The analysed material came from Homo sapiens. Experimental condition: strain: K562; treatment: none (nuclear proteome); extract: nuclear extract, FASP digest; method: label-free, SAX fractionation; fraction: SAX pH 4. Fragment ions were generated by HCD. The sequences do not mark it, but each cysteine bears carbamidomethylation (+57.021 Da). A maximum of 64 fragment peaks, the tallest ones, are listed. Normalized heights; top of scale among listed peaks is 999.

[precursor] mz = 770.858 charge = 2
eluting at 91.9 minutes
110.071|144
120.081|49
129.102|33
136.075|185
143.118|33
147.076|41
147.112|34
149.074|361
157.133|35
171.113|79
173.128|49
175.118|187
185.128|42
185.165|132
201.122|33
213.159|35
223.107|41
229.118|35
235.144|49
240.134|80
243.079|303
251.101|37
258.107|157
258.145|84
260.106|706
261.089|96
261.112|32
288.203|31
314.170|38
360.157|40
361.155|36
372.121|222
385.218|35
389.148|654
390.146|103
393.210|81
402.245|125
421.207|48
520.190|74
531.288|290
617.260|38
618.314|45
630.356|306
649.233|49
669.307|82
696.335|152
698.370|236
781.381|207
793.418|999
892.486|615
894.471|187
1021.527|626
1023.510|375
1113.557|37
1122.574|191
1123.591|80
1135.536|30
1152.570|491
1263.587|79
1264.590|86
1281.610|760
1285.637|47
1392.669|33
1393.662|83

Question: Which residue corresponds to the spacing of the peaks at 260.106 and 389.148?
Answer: Peak-to-peak difference 129.042; matches glutamate (E), residue mass 129.043.

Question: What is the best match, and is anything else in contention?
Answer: MQEMEVYVENIR
Estimated confidence: 99%

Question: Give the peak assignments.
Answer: 793.42 y6+, 1281.61 y10+, 260.11 b2+, 389.15 b3+, 1021.53 y8+, 892.49 y7+, 1152.57 y9+, 630.36 y5+, 243.08 b2-NH3+, 531.29 y4+, 372.12 b3-NH3+, 175.12 y1+, 136.08 immonium Y, 258.11 QE internal, 696.34 y11-H2O++, 402.25 y3+, 261.09 EM internal, 1264.59 y10-NH3+, 520.19 b4+, 649.23 b5+, 360.16 MEV internal, 361.16 a3+, 385.22 y3-NH3+, 229.12 EV internal, 201.12 EV-CO internal, 288.20 y2+, 1135.54 y9-NH3+

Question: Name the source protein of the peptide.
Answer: MYND-type zinc finger-containing chromatin reader ZMYND8 (ZMYND8, Q9ULU4), residues 343 to 354.